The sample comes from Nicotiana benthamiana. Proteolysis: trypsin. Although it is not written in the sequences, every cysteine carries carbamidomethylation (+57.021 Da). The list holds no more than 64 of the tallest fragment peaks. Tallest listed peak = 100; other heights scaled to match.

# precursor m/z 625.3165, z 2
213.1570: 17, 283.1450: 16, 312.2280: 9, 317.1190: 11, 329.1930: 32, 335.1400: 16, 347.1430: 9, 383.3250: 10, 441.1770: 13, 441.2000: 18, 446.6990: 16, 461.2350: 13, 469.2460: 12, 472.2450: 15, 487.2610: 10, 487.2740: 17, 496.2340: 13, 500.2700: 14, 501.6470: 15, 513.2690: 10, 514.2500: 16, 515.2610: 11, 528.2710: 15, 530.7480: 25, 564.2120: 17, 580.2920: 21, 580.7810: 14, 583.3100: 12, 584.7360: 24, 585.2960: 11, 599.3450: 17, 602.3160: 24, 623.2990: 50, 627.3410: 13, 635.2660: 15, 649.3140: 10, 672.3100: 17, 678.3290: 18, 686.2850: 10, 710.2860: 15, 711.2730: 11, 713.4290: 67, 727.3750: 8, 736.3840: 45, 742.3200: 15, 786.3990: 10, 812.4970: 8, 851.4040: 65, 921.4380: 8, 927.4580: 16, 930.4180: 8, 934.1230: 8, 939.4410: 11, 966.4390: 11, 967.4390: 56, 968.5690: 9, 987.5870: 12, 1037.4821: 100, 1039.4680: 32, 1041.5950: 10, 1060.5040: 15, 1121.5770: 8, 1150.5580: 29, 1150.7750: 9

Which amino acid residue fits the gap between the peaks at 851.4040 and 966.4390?
Difference 115.0350, in line with aspartate (D) (residue mass 115.0269).

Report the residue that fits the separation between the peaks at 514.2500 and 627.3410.
The separation is 113.0910, consistent with leucine or isoleucine (L/I) at residue mass 113.0841.

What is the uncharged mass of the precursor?
Taking the proton mass 1.00728 off the m/z and then multiplying by 2 gives 1248.618 Da.

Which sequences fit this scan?
VLADDIYMGPR
Estimated confidence: 99%

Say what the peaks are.
213.1570 [b2+] | 329.1930 [y3+] | 496.2340 [b5-H2O+] | 514.2500 [b5+] | 599.3450 [a6+] | 623.2990 [y5+] | 627.3410 [b6+] | 736.3840 [y6+] | 851.4040 [y7+] | 921.4380 [b8+] | 966.4390 [y8+] | 1037.4821 [y9+] | 1150.5580 [y10+]

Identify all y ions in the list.
y3, y5, y6, y7, y8, y9 and y10.

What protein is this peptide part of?
DNA-directed RNA polymerase subunit beta'' (rpoC2, Q3C1G9, Nicotiana sylvestris), residues 252 to 262.